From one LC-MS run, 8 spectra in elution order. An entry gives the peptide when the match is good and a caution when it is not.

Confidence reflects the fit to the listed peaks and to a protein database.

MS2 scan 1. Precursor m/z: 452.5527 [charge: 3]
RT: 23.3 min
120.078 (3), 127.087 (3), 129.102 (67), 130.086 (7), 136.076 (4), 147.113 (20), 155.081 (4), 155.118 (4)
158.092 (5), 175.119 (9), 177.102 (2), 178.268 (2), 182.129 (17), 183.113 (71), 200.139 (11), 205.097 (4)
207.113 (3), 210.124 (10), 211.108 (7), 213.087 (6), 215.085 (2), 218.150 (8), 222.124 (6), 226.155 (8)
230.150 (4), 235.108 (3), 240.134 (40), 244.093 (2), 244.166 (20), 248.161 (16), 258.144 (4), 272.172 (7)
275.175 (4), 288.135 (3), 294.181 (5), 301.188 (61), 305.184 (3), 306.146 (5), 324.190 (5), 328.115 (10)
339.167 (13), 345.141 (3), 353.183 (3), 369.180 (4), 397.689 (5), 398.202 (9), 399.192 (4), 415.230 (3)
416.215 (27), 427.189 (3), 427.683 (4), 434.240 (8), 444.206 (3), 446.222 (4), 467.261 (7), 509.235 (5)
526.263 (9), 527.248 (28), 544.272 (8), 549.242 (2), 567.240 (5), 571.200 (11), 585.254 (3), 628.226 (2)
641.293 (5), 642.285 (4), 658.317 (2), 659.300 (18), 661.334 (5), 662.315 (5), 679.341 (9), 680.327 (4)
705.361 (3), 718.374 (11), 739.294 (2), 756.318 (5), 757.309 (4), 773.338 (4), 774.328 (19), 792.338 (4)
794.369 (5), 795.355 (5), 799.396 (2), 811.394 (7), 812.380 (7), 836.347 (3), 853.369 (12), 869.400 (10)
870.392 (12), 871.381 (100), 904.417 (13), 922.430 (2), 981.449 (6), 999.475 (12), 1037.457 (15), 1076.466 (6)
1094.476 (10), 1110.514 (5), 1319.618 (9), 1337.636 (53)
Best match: QVEKPDDQN[+0.9840]GPK
Reliability: secure
Next best: n/a
PTMs: deamidation on N9 | Calculated monoisotopic mass: 1354.6365 Da | Explained intensity: 61% | Precursor neutral mass: 1354.636 Da
Annotated peaks:
y8+ 871.381
y1-H2O+ 129.102
y3+ 301.188
EK-H2O internal 240.134
y5-NH3+ 527.248
y4+ 416.215
y1+ 147.113
y2+ 244.166
y7+ 774.328
y6+ 659.300
b9-H2O+ 1037.457
b3-H2O+ 339.167
y8-H2O+ 853.369
y9+ 999.475
PDDQN[+0.9840] internal 571.200
a2+ 200.139
b2-H2O+ 210.124
b10-H2O+ 1094.476
PDD internal 328.115
y4-H2O+ 398.202
b6-H2O+ 679.341
y5+ 544.272
y2-H2O+ 226.155
b2-NH3+ 211.108
b7+ 812.380
y1-NH3+ 130.086
b4-H2O+ 467.261
PD internal 213.087
b7-NH3+ 795.355
b7-H2O++ 397.689
y10-H2O+ 1110.514
y6-H2O+ 641.293
y7-H2O+ 756.318
b7-H2O+ 794.369
y4-NH3+ 399.192
GP internal 155.081
b6-NH3+ 680.327
EK-CO internal 230.150
EK internal 258.144
y8-NH3++ 427.683
GP-CO internal 127.087
y8-H2O++ 427.189
PDDQN[+0.9840]G internal 628.226
DQ internal 244.093
b8-H2O+ 922.430

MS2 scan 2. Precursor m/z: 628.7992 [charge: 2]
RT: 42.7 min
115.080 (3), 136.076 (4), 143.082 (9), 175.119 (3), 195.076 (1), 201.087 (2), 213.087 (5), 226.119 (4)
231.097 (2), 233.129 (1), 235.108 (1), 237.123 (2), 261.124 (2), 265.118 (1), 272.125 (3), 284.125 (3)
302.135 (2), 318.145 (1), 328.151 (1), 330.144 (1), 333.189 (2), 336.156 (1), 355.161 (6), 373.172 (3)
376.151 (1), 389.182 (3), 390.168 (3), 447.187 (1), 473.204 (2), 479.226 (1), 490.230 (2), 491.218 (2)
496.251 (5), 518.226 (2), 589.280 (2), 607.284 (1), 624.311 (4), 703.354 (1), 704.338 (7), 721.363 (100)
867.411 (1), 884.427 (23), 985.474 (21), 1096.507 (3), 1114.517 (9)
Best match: AAETYPQYSAR
Reliability: secure
Next best: n/a
PTMs: none | Calculated monoisotopic mass: 1255.5833 Da | Explained intensity: 92% | Precursor neutral mass: 1255.584 Da
Annotated peaks:
y6+ 721.363
y7+ 884.427
y8+ 985.474
y9+ 1114.517
b2+ 143.082
y6-NH3+ 704.338
b4-H2O+ 355.161
y4+ 496.251
ET-H2O internal 213.087
y5+ 624.311
PQ internal 226.119
imm(Y) 136.076
b3+ 272.125
y9-H2O+ 1096.507
y1+ 175.119
AET-H2O internal 284.125
YPQ internal 389.182
b4+ 373.172
y3+ 333.189
YP internal 261.124
TY-CO internal 237.123
TYPQ internal 490.230
ETYP internal 491.218
AE internal 201.087
ET internal 231.097
b5-H2O+ 518.226
AET internal 302.135
y4-NH3+ 479.226
YP-CO internal 233.129
y6-H2O+ 703.354
y5-NH3+ 607.284
TY internal 265.118

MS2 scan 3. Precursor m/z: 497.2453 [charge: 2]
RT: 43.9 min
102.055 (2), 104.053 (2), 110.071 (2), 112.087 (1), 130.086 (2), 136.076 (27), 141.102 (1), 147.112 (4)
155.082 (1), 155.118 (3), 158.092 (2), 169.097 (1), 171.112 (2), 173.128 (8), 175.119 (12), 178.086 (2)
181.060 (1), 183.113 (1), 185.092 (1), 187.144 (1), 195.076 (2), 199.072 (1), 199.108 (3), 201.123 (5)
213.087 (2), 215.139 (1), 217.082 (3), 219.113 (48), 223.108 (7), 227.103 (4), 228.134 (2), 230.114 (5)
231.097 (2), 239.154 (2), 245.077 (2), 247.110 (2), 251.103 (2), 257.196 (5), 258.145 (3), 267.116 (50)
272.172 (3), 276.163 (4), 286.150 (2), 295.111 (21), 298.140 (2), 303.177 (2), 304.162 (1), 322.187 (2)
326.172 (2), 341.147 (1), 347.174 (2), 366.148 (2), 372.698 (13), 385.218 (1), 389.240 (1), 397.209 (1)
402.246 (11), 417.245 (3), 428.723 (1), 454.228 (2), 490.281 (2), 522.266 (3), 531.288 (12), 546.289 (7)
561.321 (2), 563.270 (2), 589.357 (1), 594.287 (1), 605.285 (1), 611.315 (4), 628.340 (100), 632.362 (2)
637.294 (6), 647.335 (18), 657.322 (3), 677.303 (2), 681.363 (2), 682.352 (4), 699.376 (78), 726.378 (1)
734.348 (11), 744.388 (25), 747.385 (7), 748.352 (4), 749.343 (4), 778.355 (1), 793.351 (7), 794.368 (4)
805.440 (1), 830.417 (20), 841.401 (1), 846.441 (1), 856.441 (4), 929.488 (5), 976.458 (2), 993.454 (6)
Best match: YMAPEVQR
Reliability: secure
Next best: n/a
PTMs: none | Calculated monoisotopic mass: 992.4750 Da | Explained intensity: 57% | Precursor neutral mass: 992.476 Da | Specificity: one end was not made by the enzyme
Annotated peaks:
y5+ 628.340
y6+ 699.376
a2+ 267.116
imm(Y) 136.076
b2+ 295.111
y7+ 830.417
y4+ 531.288
y1+ 175.119
y3+ 402.246
y6-NH3+ 682.352
y5-NH3+ 611.315
PE internal 227.103
PE-CO internal 199.108
y2-NH3+ 286.150
PEVQ internal 454.228
PEV internal 326.172
APE internal 298.140
imm(E) 102.055
y6-H2O+ 681.363
VQ internal 228.134
y1-NH3+ 158.092
b3+ 366.148
y2+ 303.177
imm(M) 104.053
y3-NH3+ 385.218
AP-CO internal 141.102
AP internal 169.097
APEV internal 397.209
imm(R-NH3) 112.087

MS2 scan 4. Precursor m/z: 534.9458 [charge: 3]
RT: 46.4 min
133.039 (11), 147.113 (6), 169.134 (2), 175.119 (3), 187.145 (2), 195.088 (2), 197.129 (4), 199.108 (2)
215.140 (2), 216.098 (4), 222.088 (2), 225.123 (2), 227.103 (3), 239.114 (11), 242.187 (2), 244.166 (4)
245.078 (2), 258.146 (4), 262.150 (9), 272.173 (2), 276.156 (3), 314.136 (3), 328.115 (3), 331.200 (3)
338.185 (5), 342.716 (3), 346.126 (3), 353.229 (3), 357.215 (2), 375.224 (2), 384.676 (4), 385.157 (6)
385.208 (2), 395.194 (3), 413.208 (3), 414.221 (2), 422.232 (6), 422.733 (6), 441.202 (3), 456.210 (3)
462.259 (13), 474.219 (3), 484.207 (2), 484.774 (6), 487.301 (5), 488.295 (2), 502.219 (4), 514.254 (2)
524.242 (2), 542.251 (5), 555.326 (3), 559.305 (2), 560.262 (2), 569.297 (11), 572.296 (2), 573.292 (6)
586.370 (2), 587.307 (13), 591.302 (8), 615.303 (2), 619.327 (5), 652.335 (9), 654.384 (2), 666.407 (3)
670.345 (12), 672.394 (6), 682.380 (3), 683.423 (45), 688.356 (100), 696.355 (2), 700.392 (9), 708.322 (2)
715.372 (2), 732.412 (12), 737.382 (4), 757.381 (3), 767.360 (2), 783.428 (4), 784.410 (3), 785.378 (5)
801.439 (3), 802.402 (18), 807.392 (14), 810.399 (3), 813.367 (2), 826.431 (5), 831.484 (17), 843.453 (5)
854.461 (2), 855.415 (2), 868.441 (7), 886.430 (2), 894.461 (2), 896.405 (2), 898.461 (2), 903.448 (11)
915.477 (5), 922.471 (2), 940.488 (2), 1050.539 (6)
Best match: IKDETITNPESVEK
Reliability: secure
Next best: n/a
PTMs: none | Calculated monoisotopic mass: 1601.8148 Da | Explained intensity: 50% | Precursor neutral mass: 1601.816 Da | Specificity: one end was not made by the enzyme
Annotated peaks:
y6+ 688.356
y7+ 802.402
b5+ 587.307
y4+ 462.259
y6-H2O+ 670.345
y8+ 903.448
b5-H2O+ 569.297
b6+ 700.392
y5+ 591.302
y1+ 147.113
a6+ 672.394
y5-H2O+ 573.292
PESVE internal 542.251
b8+ 915.477
y7-NH3+ 785.378
TI-H2O internal 197.129
y2-H2O+ 258.146
TN internal 216.098
b7-H2O+ 783.428
PE internal 227.103
b6-H2O+ 682.380
PESV internal 413.208
PES internal 314.136
DET internal 346.126
y2+ 276.156
b7+ 801.439
DET-H2O internal 328.115
b7-NH3+ 784.410
KDET internal 474.219
PE-CO internal 199.108
b3+ 357.215
DE internal 245.078
y3+ 375.224
b8-NH3+ 898.461
TI internal 215.140
TI-CO internal 187.145
y11-NH3++ 615.303
b2+ 242.187

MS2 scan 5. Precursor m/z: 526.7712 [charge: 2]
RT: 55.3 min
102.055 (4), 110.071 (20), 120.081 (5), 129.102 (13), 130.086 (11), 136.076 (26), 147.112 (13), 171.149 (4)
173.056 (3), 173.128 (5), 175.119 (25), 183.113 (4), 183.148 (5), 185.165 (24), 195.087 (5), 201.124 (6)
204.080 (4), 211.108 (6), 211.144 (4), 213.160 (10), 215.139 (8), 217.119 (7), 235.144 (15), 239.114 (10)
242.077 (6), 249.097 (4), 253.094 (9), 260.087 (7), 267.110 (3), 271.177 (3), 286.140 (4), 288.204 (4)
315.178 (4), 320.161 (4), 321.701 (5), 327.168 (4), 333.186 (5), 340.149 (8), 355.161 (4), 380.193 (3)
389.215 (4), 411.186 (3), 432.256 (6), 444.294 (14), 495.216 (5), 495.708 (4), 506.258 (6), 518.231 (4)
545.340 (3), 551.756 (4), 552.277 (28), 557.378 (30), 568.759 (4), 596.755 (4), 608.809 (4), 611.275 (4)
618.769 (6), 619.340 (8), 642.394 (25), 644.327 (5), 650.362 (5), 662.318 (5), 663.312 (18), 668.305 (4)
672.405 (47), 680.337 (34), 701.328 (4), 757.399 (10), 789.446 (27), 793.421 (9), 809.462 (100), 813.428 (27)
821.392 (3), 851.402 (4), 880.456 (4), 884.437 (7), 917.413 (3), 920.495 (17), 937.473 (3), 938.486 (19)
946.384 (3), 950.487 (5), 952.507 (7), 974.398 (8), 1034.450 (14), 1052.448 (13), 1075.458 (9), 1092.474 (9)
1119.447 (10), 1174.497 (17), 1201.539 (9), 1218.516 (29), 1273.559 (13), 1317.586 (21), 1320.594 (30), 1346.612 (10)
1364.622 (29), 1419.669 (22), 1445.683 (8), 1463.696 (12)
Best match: THYTFNLR at M+1
Reliability: favoured
Next best: n/a
Precursor neutral mass: 1051.528 Da (M+1 peak)
Annotated peaks:
y6+ 813.428
imm(Y) 136.076
y1+ 175.119
imm(H) 110.071
b2+ 239.114
imm(F) 120.081
y7+ 950.487
y5+ 650.362
y2+ 288.204
y2-NH3+ 271.177

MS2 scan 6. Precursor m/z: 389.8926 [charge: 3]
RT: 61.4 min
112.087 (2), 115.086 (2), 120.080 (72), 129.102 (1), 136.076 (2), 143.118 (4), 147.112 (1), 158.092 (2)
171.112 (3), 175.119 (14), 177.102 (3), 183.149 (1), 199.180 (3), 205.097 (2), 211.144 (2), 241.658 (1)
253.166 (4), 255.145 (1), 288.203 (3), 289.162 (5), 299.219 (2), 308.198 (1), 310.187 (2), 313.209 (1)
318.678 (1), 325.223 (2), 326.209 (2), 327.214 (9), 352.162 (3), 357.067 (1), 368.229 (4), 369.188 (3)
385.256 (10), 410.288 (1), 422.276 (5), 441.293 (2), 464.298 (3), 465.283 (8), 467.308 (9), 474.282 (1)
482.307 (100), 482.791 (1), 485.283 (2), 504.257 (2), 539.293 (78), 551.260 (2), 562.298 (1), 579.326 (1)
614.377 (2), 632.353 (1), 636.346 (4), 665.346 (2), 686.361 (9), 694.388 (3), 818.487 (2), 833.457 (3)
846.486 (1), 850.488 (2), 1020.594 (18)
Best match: FGIRPDPPLR
Reliability: secure
Next best: n/a
PTMs: none | Calculated monoisotopic mass: 1166.6560 Da | Explained intensity: 65% | Precursor neutral mass: 1166.656 Da | Specificity: one end was not made by the enzyme
Annotated peaks:
y4+ 482.307
imm(F) 120.080
y9+ 1020.594
y1+ 175.119
y3+ 385.256
b6+ 686.361
GIR internal 327.214
y4-NH3+ 465.283
GI-CO internal 143.118
y3-NH3+ 368.229
y4-H2O+ 464.298
y2+ 288.203
y7-NH3+ 833.457
a2+ 177.102
RPD internal 369.188
GI internal 171.112
y6+ 694.388
PL internal 211.144
imm(R-NH3) 112.087
y1-NH3+ 158.092
y7+ 850.488
b2+ 205.097
PL-CO internal 183.149
y4++ 241.658
b4+ 474.282
y5-H2O+ 579.326
PPL internal 308.198

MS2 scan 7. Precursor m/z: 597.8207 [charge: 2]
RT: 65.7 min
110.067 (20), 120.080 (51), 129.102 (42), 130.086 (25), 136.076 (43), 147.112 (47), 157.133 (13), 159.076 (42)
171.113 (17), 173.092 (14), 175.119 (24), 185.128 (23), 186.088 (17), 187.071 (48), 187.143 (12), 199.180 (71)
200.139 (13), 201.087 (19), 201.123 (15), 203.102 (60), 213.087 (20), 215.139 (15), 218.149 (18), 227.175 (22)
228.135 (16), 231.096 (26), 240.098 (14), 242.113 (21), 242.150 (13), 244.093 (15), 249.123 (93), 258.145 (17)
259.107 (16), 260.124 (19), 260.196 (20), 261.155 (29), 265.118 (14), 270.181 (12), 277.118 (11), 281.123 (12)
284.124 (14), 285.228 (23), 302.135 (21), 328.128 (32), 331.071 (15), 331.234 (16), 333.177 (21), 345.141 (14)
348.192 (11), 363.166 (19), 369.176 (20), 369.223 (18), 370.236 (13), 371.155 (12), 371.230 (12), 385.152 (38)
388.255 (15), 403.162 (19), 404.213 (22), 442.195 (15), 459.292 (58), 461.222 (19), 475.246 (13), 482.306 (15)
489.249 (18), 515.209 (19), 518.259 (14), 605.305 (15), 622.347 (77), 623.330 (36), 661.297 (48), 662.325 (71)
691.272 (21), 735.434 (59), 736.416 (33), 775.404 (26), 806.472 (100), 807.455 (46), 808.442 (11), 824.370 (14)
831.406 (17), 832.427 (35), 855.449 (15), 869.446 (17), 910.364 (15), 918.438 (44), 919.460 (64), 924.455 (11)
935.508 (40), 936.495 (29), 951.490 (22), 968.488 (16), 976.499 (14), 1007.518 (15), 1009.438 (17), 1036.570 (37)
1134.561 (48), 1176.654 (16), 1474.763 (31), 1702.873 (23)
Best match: SATEALYAQLK
Reliability: secure
Next best: n/a
PTMs: none | Calculated monoisotopic mass: 1193.6292 Da | Explained intensity: 28% | Precursor neutral mass: 1193.627 Da | Specificity: one end was not made by the enzyme
Annotated peaks:
y7+ 806.472
y5+ 622.347
y6+ 735.434
y4+ 459.292
y1+ 147.112
imm(Y) 136.076
y1-H2O+ 129.102
b2+ 159.076
y8+ 935.508
y9+ 1036.570
y1-NH3+ 130.086
b3-H2O+ 242.113
ATE internal 302.135
y2+ 260.196
b3+ 260.124
YAQ internal 363.166
b5-H2O+ 442.195
y3+ 388.255
ATE-H2O internal 284.124
b4-H2O+ 371.155
y3-NH3+ 371.230
ALY internal 348.192

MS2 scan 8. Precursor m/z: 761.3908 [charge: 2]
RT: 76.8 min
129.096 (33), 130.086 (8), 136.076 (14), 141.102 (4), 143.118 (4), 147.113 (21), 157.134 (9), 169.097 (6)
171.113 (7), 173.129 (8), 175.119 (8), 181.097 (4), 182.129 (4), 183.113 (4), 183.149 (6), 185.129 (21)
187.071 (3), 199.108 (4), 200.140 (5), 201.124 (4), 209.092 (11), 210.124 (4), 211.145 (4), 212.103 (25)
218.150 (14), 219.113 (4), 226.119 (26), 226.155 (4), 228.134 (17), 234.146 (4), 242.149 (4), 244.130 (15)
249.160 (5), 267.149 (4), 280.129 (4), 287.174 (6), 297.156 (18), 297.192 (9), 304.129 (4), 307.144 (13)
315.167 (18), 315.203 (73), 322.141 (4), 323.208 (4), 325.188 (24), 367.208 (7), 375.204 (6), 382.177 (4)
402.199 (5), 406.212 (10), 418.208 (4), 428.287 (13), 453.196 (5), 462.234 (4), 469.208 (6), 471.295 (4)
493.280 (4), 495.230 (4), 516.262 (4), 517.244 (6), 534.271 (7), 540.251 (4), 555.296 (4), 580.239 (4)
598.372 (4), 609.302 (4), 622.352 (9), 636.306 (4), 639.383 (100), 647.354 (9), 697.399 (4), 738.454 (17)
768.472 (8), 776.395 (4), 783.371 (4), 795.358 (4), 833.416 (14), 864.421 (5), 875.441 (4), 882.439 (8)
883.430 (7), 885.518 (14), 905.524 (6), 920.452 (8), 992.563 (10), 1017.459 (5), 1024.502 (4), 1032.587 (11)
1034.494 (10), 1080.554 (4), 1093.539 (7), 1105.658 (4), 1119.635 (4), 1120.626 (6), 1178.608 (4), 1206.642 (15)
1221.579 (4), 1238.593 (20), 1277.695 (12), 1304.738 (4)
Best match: IAVGFNSGELQVC[+57.0215]K
Reliability: secure
Next best: n/a
PTMs: carbamidomethylation on C13 | Calculated monoisotopic mass: 1520.7657 Da | Explained intensity: 18% | Precursor neutral mass: 1520.767 Da
Annotated peaks:
b2+ 185.129
y1+ 147.113
y11+ 1238.593
y7+ 833.416
y2+ 307.144
y3+ 406.212
y9+ 1034.494
a2+ 157.134
y5+ 647.354
y8+ 920.452
y1-NH3+ 130.086
y4+ 534.271
y4-NH3+ 517.244
y9-NH3+ 1017.459
y4-H2O+ 516.262
y6+ 776.395
b4-H2O+ 323.208

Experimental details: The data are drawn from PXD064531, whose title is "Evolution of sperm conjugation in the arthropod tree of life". The sample: organism: Cuerna striata; material: spermatostyles (pooled from several males); extract: SDS-PAGE gel slice, in-gel tryptic digest; fraction: gel slice 2. Proteins were cut into peptides with trypsin. MS instrument: Orbitrap Fusion Lumos.